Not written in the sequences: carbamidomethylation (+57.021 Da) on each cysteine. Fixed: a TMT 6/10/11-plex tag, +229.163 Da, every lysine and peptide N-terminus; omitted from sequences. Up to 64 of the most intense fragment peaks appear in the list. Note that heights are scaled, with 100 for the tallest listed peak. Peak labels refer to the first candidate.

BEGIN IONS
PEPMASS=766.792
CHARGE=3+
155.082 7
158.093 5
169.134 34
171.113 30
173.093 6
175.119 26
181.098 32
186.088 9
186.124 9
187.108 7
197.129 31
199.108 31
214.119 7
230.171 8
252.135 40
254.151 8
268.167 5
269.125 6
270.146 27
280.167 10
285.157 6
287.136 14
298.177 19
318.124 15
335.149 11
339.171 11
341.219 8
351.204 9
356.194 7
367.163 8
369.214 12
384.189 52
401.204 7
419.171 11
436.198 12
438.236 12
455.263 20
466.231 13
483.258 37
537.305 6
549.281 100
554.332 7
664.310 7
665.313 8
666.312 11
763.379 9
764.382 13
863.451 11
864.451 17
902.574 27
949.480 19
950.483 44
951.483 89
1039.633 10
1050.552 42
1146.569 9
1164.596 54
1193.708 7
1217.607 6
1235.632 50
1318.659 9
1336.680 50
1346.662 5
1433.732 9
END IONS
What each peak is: [(902.574, "b4"), (1039.633, "b5 +H"), (1193.708, "b7 +PG"), (230.171, "whole tag")]
Proposed sequence: IKSDHPGISITDLSK (weak)
Observed mass: 2297.354 Da

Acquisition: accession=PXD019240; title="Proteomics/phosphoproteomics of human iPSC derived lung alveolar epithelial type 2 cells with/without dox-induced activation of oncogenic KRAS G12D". Sample origin: Homo sapiens. Conditions of this sample: strain: iPSC line with NKX2-1 GFP and SFTPC tdTomato reporters; material: iPSC-derived alveolar epithelial type 2 cells; genotype: doxycycline-inducible KRAS G12D in AAVS1; extract: whole proteome; tmt mix: doxycycline vs vehicle. The digesting enzyme was trypsin. These spectra were measured on Q Exactive HF-X. Multiply charged fragments may be listed at their singly charged m/z, since the data were charge-deconvoluted.